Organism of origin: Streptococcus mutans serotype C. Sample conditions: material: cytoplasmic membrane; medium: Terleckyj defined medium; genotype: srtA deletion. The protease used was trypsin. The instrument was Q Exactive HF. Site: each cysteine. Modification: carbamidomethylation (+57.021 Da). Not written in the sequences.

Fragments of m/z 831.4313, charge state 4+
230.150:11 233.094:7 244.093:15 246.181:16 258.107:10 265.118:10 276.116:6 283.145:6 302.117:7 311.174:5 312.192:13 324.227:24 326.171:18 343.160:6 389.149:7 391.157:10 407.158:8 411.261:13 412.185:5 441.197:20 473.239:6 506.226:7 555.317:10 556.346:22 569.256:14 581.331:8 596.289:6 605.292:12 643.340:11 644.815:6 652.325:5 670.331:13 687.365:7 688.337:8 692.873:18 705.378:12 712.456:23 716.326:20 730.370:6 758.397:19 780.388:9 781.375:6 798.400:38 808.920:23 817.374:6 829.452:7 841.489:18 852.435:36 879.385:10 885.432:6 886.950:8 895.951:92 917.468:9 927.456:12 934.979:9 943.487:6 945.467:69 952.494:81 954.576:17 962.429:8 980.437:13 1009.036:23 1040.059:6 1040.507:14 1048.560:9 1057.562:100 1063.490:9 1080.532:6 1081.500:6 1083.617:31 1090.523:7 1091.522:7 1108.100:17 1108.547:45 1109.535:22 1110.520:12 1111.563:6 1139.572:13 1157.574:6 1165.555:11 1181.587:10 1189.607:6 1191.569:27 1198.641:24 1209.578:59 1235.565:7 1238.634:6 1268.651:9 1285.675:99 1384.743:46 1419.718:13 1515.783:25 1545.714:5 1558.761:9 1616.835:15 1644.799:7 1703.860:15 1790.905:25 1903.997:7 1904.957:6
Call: KTPEVDQFYTPLLSSTMVSDELERPNVVK, near certain, 99%
PTMs: none; Cleavages seen: 19 of 28; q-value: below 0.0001; Species: Streptococcus mutans
Assignments:
230.150: b2
233.094: TM internal
244.093: DQ internal
246.181: y2
265.118: YT internal
311.174: PNV internal
312.192: TPL internal
324.227: PLL internal
326.171: PEV internal
343.160: VDQ internal
407.158: SSTM internal
411.261: PLLS internal
412.185: FYT internal
441.197: PEVD internal
473.239: b8++
555.317: b5
556.346: y5
569.256: PEVDQ internal
596.289: b10-H2O++
605.292: b10++
643.340: y11++
644.815: b11-H2O++
652.325: b6-H2O
692.873: y12++
705.378: y19+++
716.326: PEVDQF internal
758.397: y13++
780.388: b7-H2O
781.375: b7-NH3
798.400: b7
808.920: y14++
841.489: y7
852.435: y15++
886.950: y16-H2O++
895.951: y16++
917.468: a8
927.456: b8-H2O
943.487: y17-H2O++
945.467: b8
952.494: y17++
954.576: y8
1009.036: y18++
1048.560: y19-H2O++
1057.562: y19++
1083.617: y9
1090.523: b9-H2O
1091.522: b9-H2O 13C
1181.587: a10
1189.607: y21++
1191.569: b10-H2O
1198.641: y10
1209.578: b10
1268.651: y11-NH3
1285.675: y11
1384.743: y12
1419.718: b12
1515.783: y13
1616.835: y14
1703.860: y15
1790.905: y16